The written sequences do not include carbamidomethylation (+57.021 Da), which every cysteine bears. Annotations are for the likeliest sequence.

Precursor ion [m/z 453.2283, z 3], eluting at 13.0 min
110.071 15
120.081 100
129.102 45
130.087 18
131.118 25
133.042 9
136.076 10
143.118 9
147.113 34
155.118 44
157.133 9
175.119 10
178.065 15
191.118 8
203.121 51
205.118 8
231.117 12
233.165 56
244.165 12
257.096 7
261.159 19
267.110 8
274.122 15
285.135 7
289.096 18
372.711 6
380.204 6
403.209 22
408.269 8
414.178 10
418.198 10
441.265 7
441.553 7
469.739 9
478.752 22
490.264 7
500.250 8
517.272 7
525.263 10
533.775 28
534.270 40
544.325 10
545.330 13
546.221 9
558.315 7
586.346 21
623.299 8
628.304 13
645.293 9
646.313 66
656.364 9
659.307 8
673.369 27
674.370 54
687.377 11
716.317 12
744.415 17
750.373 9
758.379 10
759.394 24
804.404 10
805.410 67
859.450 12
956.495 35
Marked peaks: 147.113: y1; 244.165: y2; 586.346: y4; 744.415: y6; 372.711: y6²⁺; 859.450: y7; 956.495: y8; 478.752: y8²⁺; 274.122: b2; 129.102: y1-H2O; 130.087: y1-NH3; 533.775: y9-H2O²⁺; 534.270: y9-NH3²⁺; 133.042: immonium C(cam)
Candidates, best first:
1) LCQPDGTWRPK	confident
Modifications: only the fixed ones
Formula: C59H92N18O17S
Calculated monoisotopic mass: 1356.6609 Da
Error: +1.6 ppm
Bond coverage: 7 of 10
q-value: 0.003

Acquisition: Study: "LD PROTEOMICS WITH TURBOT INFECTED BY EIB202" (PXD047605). The biological material was derived from Scophthalmus maximus. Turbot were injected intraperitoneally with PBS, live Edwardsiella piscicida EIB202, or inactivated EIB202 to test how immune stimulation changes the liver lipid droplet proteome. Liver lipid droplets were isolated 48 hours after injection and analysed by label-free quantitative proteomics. Sample conditions: material: liver lipid droplets; time: 48 hours post-injection; treatment: PBS injection (control). Proteins were cut into peptides with trypsin. Spectra from Q Exactive HF, fragmentation method HCD.